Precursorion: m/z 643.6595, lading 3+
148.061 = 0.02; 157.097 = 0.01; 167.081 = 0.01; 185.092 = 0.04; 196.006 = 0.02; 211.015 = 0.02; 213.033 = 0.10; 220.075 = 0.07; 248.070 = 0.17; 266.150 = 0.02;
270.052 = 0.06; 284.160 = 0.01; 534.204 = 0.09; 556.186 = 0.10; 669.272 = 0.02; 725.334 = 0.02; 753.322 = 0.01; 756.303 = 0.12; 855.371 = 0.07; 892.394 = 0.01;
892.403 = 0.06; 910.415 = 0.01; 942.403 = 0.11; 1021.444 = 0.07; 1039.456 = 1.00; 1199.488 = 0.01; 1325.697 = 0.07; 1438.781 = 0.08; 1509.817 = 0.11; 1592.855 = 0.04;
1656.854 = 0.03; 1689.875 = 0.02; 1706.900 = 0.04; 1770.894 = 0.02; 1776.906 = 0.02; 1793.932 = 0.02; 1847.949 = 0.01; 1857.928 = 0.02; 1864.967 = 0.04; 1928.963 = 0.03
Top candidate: ASNM[+15.9949]ALGKFRAALRDYE 0.90
Modifications: oxidation on M4
Monoisotopic mass: 1927.9574 Da
Mass error: -0.4 ppm
Bonds covered: 7 of 16
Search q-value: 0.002
Measured neutral mass: 1927.957 Da
Specificity: one end was not made by the enzyme
Stretches of unproven order: G7-Y16
Assigned peaks: 148.061: y1 | 1325.697: y11 | 1438.781: y12 | 1509.817: y13 | 1592.855: y14-CH4SO | 1656.854: y14 | 1706.900: y15-CH4SO | 1770.894: y15 | 1793.932: y16-CH4SO | 1857.928: y16 | 1928.963: parent

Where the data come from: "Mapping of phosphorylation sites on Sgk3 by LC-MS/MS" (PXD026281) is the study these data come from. The biological material was derived from Homo sapiens. The study maps phosphorylation sites on recombinant human Sgk3 kinase purified from two expression hosts, insect Sf9 cells and human HEK 293T cells, to check stimulation loop, turn motif and hydrophobic motif phosphorylation. Each purified protein was digested with GluC and analysed by LC-MS/MS. Recorded for this sample: strain: HEK 293T cells (expression host); material: purified recombinant Sgk3 protein; extract: GluC digest. The sample was digested using Glu-C. The instrument in this experiment was Q Exactive. Fragment m/z values are singly charged equivalents where a charge could be assigned, and as recorded otherwise.